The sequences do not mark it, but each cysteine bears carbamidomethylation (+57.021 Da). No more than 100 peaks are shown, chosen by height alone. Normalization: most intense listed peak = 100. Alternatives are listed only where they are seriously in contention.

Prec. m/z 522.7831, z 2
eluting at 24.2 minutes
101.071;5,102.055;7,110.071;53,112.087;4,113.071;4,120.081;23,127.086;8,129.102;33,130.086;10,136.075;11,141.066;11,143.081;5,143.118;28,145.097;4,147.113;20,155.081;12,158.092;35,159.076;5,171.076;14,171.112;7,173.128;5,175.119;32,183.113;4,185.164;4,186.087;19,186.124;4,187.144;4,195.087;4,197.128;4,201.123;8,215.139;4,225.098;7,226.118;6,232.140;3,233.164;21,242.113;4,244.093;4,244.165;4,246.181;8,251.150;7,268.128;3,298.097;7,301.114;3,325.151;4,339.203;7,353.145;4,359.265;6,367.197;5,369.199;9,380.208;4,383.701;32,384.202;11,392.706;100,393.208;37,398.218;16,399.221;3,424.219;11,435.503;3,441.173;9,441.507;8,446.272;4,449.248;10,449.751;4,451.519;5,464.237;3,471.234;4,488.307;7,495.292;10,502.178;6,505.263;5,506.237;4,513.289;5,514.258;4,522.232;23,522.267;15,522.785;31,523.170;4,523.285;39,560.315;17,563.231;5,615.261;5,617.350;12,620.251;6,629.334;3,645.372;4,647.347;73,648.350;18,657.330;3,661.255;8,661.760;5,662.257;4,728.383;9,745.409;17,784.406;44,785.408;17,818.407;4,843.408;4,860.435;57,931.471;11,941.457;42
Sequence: FLHSNSIAR - secure
Mods: none | Chemical formula: C46H73N15O13 | Calculated mass: 1043.5512 Da | Matched intensity: 51% | Cleavages seen: 6 of 8 | Protein match: Asporin (ASPN, Q9BXN1) | Organism: Homo sapiens | Observed mass: 1043.552 Da | Residues the ladder does not order: S6-A8
Annotation: y1 (175.119), y4 (446.272), y5 (560.315), y6 (647.347), y7 (784.406), y7^2 (392.706), y8^2 (449.248), b3 (398.218), y1-17 (158.092), y6-18 (629.334), y7-18^2 (383.701), b3-18 (380.208), a2 (233.164), precursor^2 (522.785), internal-SI-28 (173.128), internal-SI-18 (183.113), internal-SI (201.123), internal-HS (225.098), internal-LH (251.150), H immonium (110.071), R-17 immonium (112.087), F immonium (120.081), y7-18^2 isotope (384.202), y7^2 isotope (393.208), b3 isotope (399.221), y8^2 isotope (449.751), precursor^2 isotope (523.285), y6 isotope (648.350), y7 isotope (785.408)

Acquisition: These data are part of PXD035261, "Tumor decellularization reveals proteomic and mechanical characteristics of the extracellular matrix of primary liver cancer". Sample species: Homo sapiens. Peptides were produced with trypsin as the protease. Instrument: Orbitrap Fusion Lumos; fragmentation: HCD.